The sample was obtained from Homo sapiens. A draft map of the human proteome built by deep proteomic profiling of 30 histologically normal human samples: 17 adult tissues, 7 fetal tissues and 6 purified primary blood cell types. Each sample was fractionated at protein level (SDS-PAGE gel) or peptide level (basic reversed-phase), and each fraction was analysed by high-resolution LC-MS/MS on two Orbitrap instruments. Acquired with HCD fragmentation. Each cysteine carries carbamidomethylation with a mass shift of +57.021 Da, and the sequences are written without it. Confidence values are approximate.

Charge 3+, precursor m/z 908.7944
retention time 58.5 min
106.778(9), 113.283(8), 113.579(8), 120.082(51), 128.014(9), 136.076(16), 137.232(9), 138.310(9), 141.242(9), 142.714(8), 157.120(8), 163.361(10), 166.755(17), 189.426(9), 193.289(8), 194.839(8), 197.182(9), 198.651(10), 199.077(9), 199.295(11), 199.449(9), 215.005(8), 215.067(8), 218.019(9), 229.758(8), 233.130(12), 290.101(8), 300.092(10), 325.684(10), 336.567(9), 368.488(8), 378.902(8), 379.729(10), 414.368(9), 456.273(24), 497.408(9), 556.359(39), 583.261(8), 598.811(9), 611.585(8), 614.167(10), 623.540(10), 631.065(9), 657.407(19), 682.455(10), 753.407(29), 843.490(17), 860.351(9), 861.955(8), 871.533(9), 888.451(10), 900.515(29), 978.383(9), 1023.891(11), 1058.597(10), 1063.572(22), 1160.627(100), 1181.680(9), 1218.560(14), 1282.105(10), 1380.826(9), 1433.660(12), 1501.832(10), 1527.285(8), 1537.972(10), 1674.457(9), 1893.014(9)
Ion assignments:
1160.627: y10
120.082: F immonium
556.359: y5
753.407: b6
900.515: y8
456.273: b3
1063.572: y9
657.407: y6
843.490: y7
136.076: Y immonium
1433.660: b12-H2O
Putative IDs:
#1 RWLPAEYEDGFSLPYGWTPGVKR (confidence 0.90)
Modifications: none | Theoretical neutral mass: 2723.3496 Da | Precursor error: +4.3 ppm | Matched intensity: 41% | Cleavages seen: 8 of 22 | Protein match: Myeloperoxidase (MPO, P05164) | Neutral mass: 2723.361 Da | Stretches of unproven order: R1-L3, P4-E6, Y7-L13, P19-R23